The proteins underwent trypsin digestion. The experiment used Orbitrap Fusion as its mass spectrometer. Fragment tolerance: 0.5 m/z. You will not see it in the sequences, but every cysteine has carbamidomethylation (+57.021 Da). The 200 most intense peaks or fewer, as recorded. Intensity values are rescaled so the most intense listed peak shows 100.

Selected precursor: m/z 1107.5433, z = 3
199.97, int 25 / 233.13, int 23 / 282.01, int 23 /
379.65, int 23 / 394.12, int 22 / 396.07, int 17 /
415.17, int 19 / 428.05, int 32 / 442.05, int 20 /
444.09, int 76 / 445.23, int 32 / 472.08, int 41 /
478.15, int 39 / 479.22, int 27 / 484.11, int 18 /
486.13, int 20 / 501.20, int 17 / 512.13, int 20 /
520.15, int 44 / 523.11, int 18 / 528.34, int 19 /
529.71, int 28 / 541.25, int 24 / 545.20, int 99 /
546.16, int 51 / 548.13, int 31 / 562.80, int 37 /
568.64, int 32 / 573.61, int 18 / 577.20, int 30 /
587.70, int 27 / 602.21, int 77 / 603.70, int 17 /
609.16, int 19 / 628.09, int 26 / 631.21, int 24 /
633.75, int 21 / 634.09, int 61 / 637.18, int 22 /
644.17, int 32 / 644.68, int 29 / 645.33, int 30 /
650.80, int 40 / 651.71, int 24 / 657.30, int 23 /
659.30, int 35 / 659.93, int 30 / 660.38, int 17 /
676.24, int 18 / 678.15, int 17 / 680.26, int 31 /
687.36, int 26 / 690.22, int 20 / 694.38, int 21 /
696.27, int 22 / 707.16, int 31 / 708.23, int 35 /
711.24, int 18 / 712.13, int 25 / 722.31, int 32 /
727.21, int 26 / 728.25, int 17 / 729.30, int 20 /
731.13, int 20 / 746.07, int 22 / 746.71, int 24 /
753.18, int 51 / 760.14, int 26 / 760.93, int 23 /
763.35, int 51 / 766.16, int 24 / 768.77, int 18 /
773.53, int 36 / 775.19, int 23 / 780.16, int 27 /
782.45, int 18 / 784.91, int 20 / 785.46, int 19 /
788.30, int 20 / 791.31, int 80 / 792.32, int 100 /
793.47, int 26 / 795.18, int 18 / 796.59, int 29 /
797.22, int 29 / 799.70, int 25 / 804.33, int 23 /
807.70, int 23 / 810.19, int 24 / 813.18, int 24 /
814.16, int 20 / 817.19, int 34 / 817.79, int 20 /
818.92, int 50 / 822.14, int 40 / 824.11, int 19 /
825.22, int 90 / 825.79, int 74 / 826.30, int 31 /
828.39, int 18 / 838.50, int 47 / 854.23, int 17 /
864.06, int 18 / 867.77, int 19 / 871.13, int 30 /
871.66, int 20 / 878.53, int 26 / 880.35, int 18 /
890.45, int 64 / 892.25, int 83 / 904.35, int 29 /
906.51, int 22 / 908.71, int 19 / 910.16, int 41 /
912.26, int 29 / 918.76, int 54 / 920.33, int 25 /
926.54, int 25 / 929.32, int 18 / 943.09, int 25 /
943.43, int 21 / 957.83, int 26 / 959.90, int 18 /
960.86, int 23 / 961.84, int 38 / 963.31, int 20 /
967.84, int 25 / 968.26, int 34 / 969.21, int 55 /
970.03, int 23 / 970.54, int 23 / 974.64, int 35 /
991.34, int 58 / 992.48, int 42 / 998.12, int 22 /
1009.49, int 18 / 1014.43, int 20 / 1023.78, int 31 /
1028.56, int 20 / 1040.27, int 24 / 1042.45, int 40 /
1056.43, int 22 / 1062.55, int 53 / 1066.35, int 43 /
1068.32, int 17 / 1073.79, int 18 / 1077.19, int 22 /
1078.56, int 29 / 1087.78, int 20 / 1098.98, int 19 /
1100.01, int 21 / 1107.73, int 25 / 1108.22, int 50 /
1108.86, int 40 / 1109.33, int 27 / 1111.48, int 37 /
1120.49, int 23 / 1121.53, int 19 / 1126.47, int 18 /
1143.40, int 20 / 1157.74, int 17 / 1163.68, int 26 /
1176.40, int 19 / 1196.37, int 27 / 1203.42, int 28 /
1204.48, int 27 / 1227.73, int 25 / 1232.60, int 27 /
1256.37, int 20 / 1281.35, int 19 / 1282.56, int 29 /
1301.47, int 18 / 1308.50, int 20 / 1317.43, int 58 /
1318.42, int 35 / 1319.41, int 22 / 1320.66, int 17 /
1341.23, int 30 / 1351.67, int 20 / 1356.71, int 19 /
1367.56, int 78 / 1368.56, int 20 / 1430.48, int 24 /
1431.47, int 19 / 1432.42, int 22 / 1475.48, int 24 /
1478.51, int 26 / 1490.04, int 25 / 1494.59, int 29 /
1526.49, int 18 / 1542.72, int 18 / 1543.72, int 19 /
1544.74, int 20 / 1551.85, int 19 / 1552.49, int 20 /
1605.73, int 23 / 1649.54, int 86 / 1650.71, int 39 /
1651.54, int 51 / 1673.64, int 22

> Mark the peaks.
y4: 444.09
b4: 512.13
y5: 545.20
b10++: 602.21
y6: 644.17
b11++: 659.30
b6: 727.21
y7: 791.31
y15++: 825.22
y8: 890.45
y9: 991.34
y9 M+1: 992.48
b9: 1056.43
y10: 1120.49
y10 M+1: 1121.53
b10: 1203.42
b11: 1317.43
b11 M+1: 1318.42
y24++: 1341.23
y12: 1367.56
y12 M+1: 1368.56
b13: 1543.72
b13 M+1: 1544.74
y15: 1649.54
y15 M+1: 1650.71

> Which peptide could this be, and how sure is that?
FLHNQSTNNFNILQPGQSCETVFVTPTAR
Estimated confidence: 99%
Runners-up: none close

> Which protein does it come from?
Glycine cleavage T protein (Aminomethyl transferase) (Tery_4696, Q10VR5), residues 59 to 87.